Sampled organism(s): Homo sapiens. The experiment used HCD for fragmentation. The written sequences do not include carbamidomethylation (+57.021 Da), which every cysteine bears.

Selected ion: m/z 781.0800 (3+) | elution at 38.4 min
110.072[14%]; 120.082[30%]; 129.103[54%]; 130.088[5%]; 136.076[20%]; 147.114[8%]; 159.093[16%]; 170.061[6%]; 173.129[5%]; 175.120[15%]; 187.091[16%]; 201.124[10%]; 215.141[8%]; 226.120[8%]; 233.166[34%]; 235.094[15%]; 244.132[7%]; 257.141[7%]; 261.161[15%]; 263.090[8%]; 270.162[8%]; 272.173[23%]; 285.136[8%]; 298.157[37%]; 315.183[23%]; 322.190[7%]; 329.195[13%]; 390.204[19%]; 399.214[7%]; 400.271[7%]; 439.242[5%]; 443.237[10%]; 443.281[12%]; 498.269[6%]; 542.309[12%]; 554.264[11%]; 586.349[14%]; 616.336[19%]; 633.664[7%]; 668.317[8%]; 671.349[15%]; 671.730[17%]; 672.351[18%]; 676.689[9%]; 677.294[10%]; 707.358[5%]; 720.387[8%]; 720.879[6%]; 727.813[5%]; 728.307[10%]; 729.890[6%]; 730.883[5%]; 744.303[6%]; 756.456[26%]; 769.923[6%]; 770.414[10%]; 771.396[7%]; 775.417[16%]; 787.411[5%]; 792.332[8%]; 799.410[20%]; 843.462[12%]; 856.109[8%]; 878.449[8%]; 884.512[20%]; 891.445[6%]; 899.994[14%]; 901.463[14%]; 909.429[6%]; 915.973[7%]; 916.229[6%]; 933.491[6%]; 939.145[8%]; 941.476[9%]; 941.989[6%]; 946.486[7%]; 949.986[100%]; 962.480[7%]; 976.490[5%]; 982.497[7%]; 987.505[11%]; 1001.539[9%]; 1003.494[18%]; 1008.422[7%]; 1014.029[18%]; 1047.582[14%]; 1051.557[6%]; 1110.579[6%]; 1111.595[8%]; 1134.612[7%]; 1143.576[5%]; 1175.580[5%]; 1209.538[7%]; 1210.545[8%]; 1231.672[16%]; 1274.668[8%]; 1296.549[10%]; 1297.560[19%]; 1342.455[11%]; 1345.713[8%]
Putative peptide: KWKPPMIDNPSYQGIWKPR, 0.99
PTMs: none
Error: -0.8 ppm
Matched intensity: 39%
Bond coverage: 14 of 18
Marked peaks: 136.076 = Y immonium | 159.093 = W immonium | 175.120 = y1 | 272.173 = y2 | 298.157 = b2-NH3 | 315.183 = b2 | 400.271 = y3 | 439.242 = internal PPMI | 443.281 = b3 | 554.264 = internal PPMID | 586.349 = y4 | 616.336 = y10++ | 633.664 = y16+++ | 756.456 = y6 | 775.417 = precursor-NH3+++ | 787.411 = y13++ | 878.449 = b15++ | 884.512 = y7 | 901.463 = y15++ | 941.476 = y16-NH3++ | 949.986 = y16++ | 962.480 = b16-H2O++ | 1014.029 = y17++ | 1047.582 = y8 | 1110.579 = b9 | 1134.612 = y9 | 1231.672 = y10 | 1345.713 = y11